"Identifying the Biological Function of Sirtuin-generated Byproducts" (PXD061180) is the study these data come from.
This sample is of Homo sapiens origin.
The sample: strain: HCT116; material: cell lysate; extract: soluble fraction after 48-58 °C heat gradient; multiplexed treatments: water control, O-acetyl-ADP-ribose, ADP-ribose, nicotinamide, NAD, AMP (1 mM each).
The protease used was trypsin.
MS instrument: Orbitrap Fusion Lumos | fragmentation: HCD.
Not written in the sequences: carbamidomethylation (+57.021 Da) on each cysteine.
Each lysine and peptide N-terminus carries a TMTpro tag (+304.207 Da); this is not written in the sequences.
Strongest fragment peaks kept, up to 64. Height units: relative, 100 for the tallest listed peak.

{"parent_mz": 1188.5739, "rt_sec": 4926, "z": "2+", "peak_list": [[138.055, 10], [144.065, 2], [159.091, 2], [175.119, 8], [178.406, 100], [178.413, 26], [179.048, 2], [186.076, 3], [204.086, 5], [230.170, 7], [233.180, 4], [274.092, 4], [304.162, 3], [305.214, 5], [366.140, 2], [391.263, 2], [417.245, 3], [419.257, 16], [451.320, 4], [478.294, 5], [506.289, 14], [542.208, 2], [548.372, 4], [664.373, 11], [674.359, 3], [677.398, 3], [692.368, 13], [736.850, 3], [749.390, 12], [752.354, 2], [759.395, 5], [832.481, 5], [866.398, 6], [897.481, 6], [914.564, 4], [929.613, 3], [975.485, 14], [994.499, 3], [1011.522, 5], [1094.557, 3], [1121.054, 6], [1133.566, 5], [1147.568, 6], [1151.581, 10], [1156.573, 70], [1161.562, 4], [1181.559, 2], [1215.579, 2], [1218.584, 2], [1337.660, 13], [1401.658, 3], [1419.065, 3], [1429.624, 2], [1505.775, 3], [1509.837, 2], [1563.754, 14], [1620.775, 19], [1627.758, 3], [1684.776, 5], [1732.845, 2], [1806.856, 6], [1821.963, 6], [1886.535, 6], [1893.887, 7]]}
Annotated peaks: 159.091 [imm(W)], 175.119 [y1], 304.162 [y2], 305.214 [intact tag], 391.263 [a1], 417.245 [y3], 419.257 [b1], 478.294 [a2], 506.289 [b2], 664.373 [a3], 674.359 [b3-H2O], 677.398 [y5], 692.368 [b3], 749.390 [b4], 897.481 [y7], 975.485 [b6], 994.499 [y8-NH3], 1011.522 [y8], 1094.557 [y9-CH4SO], 1133.566 [a7], 1151.581 [y10-CH4SO], 1156.573 [prec-CH4SO²⁺], 1161.562 [b7], 1215.579 [y10], 1218.584 [b8], 1337.660 [y11-CH4SO], 1401.658 [y11], 1563.754 [y13-CH4SO], 1620.775 [y14-CH4SO], 1627.758 [y13], 1684.776 [y14], 1806.856 [y15-CH4SO], 1893.887 [y16-CH4SO]
Possible peptides:
* NSWGPQ(deam)WGM(ox)NGYFLIER (confidence 0.98)
Modifications: deamidation on Q6 and oxidation on M9
Precursor error: +0.1 ppm
Share of listed intensity explained: 55%
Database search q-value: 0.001
Protein: Pro-cathepsin H (CTSH, P09668)
Protein positions: 301-317
Species: Homo sapiens
Neutral mass: 2375.133 Da
Residues the ladder does not order: P5-Q6, G11-Y12, F13-L14